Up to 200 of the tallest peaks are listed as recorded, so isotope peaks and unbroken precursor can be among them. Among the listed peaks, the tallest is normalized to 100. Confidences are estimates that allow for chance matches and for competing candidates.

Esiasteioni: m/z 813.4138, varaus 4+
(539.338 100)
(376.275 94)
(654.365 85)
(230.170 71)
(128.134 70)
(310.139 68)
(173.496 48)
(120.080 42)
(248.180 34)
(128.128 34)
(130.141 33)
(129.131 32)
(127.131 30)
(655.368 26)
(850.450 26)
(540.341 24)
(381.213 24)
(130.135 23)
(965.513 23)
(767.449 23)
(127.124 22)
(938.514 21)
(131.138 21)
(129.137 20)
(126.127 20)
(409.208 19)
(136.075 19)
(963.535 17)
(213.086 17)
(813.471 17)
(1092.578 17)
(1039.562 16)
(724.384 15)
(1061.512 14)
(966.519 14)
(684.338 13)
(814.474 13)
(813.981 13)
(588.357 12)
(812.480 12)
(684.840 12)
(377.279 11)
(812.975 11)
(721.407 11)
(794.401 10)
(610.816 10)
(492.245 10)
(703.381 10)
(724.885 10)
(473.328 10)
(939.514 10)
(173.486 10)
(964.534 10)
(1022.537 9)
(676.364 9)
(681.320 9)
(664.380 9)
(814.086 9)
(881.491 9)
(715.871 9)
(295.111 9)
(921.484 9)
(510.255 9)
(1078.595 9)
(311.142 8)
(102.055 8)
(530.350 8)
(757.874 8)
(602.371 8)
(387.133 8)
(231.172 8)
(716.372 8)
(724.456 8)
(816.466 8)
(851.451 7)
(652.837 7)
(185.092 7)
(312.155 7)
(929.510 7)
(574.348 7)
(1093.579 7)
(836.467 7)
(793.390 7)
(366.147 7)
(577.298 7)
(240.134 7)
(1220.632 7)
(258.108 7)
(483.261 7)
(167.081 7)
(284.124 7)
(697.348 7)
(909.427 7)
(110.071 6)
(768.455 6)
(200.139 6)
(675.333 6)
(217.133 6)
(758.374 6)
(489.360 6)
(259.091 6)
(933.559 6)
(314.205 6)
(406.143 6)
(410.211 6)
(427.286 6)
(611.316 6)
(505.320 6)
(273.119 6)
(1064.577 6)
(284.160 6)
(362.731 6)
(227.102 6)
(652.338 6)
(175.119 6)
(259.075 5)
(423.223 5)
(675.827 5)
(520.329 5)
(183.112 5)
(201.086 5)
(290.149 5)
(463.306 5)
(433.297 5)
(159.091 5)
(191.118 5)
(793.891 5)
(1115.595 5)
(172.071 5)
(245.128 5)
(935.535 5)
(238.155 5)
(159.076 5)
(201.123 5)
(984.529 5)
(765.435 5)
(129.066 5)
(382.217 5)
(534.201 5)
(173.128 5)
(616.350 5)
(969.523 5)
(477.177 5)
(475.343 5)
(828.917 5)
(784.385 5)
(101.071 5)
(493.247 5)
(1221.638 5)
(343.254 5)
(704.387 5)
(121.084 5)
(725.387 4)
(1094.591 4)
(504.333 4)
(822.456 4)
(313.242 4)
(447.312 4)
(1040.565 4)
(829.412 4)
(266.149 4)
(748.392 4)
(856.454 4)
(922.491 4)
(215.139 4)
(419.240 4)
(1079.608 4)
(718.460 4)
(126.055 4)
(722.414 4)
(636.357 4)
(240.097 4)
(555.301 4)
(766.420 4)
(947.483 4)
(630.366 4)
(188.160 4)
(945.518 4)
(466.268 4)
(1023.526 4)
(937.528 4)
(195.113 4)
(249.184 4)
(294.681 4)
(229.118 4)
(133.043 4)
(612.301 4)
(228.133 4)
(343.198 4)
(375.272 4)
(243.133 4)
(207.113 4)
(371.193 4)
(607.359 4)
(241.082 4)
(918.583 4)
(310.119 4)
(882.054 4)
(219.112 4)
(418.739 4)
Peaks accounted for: 376.275 y1 +K[TMT6plex]; 539.338 y2 +Y; 654.365 y3 +D; 767.449 y4 +L; 881.491 y5 +N; 938.514 y6 +G; 1039.562 y7 +T; 724.384 y11(2+); 721.407 b4; 850.450 b5 +E; 963.535 b6 +I; 1092.578 b7 +E; 1220.632 b8 +Q; 610.816 b8(2+); 684.338 b9(2+) +M[Oxidation]; 757.874 b10(2+) +F; 793.390 b11(2+) +A; 828.917 b12(2+) +A; 636.357 y3-H2O; 921.484 y6-NH3; 1022.537 y7-NH3; 715.871 y11-NH3(2+); 574.348 b3-H2O; 945.518 b6-H2O; 675.333 b9-H2O(2+); 784.385 b11-H2O(2+); 207.113 a2; 822.456 a5; 935.535 a6; 1064.577 a7; 159.076 TG internal; 172.071 GN internal; 173.128 VT-CO internal; 183.112 VT-H2O internal; 185.092 PD-CO internal; 191.118 FA-CO internal; 195.113 PP internal; 200.139 NL-CO internal; 201.123 VT internal; 213.086 PD internal; 215.139 EI-CO internal; 217.133 FP-CO internal; 219.112 FA internal; 228.133 NL internal; 229.118 LD internal; 240.097 EQ-H2O internal; 241.082 EE-H2O internal; 243.133 EI internal; 245.128 FP internal; 258.108 EQ internal; 259.091 EE internal; 273.119 TGN internal; 290.149 FAA internal; 295.111 M[Oxidation]F internal; 310.139 PPD internal; 312.155 PDV internal; 366.147 M[Oxidation]FA internal; 371.193 IEQ internal; 409.208 PPDV internal; 510.255 PPDVT internal; 616.350 K[TMT6plex]EE internal; 703.381 SK[TMT6plex]EE internal; 101.071 imm. Q; 102.055 imm. E; 120.080 imm. F; 136.075 imm. Y; 230.170 intact tag; 126.127 tag reporter; 127.124 tag reporter; 127.131 tag reporter; 128.128 tag reporter; 128.134 tag reporter; 129.131 tag reporter; 129.137 tag reporter; 130.135 tag reporter; 130.141 tag reporter; 131.138 tag reporter; 121.084 imm. F+i; 231.172 intact tag+i; 311.142 PPD internal+i; 377.279 y1+i; 410.211 PPDV internal+i; 540.341 y2+i; 611.316 b8(2+)+i; 655.368 y3+i; 684.840 b9(2+)+i; 704.387 SK[TMT6plex]EE internal+i; 716.372 y11-NH3(2+)+i; 722.414 b4+i; 724.885 y11(2+)+i; 725.387 y11(2+)+2i; 758.374 b10(2+)+i; 768.455 y4+i; 793.891 b11(2+)+i; 829.412 b12(2+)+i; 851.451 b5+i; 922.491 y6-NH3+i; 939.514 y6+i; 964.534 b6+i; 1040.565 y7+i; 1093.579 b7+i; 1094.591 b7+2i; 1221.638 b8+i
Best hit: FSK[TMT6plex]EEIEQM[Oxidation]FAAFPPDVTGNLDYK[TMT6plex], probability 0.99
PTMs: a TMT 6/10/11-plex tag on K3, oxidation on M9 and a TMT 6/10/11-plex tag on K24
Precursor error: -1.5 ppm
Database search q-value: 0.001
Residues whose order the peaks leave open: F1-E4, P14-V17

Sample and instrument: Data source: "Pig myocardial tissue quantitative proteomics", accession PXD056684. The sample was prepared from Sus scrofa domesticus. Experimental condition: strain: Large White; material: myocardial tissue. The proteins were cleaved with trypsin. Setup: Orbitrap Fusion, HCD.